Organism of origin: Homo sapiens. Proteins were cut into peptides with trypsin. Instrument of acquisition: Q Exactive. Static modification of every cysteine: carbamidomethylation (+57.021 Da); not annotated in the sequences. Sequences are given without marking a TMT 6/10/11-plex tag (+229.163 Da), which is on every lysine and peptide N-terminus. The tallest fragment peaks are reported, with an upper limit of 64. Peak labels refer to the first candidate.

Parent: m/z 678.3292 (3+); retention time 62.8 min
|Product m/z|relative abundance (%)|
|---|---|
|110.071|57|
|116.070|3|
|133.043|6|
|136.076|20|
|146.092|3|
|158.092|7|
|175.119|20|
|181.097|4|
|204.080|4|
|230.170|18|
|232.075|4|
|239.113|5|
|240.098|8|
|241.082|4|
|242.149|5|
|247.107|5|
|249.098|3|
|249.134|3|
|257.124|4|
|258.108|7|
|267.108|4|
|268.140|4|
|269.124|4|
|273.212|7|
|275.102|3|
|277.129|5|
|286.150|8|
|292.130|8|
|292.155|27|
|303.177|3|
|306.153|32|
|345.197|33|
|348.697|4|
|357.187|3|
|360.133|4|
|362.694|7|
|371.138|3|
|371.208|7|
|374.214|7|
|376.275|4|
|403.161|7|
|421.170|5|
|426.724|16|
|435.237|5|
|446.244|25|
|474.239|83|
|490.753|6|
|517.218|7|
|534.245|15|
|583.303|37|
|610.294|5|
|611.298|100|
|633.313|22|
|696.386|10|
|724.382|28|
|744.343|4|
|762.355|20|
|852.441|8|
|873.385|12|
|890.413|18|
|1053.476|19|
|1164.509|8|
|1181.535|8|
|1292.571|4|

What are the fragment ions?
175.119 y_1 +R; 303.177 y_2 +Q; 374.214 y_3 +A; 534.245 y_4 +C; 633.313 y_5 +V; 762.355 y_6 +E; 890.413 y_7 +Q; 1053.476 y_8 +Y; 1181.535 y_9 +Q; 345.197 b_1 +D; 474.239 b_2 +E; 611.298 b_3 +H; 306.153 b_3²⁺; 724.382 b_4 +L; 362.694 b_4²⁺; 852.441 b_5 +Q; 426.724 b_5²⁺; 490.753 b_6²⁺ +Q; 158.092 y_1-NH3; 286.150 y_2-NH3; 357.187 y_3-NH3; 517.218 y_4-NH3; 744.343 y_6-H2O; 873.385 y_7-NH3; 1164.509 y_9-NH3; 1292.571 y_10-NH3; 446.244 a_2; 583.303 a_3; 696.386 a_4; 204.080 internal CA-CO; 232.075 internal CA; 239.113 internal EH-CO; 240.098 internal QE-H2O; 242.149 internal LQ; 249.098 internal EH-H2O; 257.124 internal QQ; 258.108 internal QE; 267.108 internal EH; 292.130 internal QY; 360.133 internal CAQ; 403.161 internal YQE-H2O; 421.170 internal YQE; 110.071 immonium H; 133.043 immonium C(cam); 136.076 immonium Y; 230.170 intact tag

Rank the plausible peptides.
DEHLQQYQEVCAQR 0.99

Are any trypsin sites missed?
There are none.

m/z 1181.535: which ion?
Peak m/z 1181.535 -> y_9: the last 9 residues (QYQEVCAQR), charge 1+.

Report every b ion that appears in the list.
b1, b2, b3, b4, b5 and b6.